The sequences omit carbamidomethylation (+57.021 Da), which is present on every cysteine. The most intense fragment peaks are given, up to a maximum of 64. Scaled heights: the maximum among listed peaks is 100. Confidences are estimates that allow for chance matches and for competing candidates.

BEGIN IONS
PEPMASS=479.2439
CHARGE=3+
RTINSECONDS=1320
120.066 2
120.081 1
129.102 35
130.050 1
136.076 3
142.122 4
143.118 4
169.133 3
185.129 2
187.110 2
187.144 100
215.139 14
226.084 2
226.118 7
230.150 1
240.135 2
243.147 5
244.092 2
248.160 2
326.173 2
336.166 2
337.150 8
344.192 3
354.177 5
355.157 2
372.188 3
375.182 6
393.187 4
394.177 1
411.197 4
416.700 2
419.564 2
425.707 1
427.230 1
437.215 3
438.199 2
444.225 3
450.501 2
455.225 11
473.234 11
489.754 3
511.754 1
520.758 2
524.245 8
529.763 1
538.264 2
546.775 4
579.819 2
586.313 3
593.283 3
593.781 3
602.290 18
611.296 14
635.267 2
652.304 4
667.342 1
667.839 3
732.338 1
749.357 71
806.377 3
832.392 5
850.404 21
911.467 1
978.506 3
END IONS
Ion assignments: 136.08 is imm(Y), 187.14 is a2, 215.14 is b2, 226.08 is int EN-18, 226.12 is int PQ, 230.15 is int KT, 243.15 is int NK, 244.09 is int EN, 326.17 is b3-18, 344.19 is int NKT, 354.18 is int ENK-18, 372.19 is int ENK, 375.18 is y6^2+, 416.70 is y7-18^2+, 425.71 is y7^2+, 473.23 is int ENKT, 489.75 is y8^2+, 524.25 is y4, 538.26 is y9-17^2+, 546.78 is y9^2+, 602.29 is y10-18^2+, 611.30 is y10^2+, 652.30 is y5, 667.84 is y11^2+, 732.34 is y6-17, 749.36 is y6, 832.39 is y7-18, 850.40 is y7, 978.51 is y8
Top hit: TIENKTPQGREY, 99%
Modified residues: none
Formula: C61H98N18O22
Theoretical neutral mass: 1434.7103 Da
Mass error: -0.3 ppm
Matched intensity: 72%
Neutral mass: 1434.710 Da
Order not fixed by the main ion series: G9-Y12

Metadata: The sample is from Homo sapiens. Recorded for this sample: strain: HEK 293T; extract: chymotrypsin digest. Peptides were produced with chymotrypsin as the protease. Mass spectrometer: Q Exactive. Fragmentation method: HCD.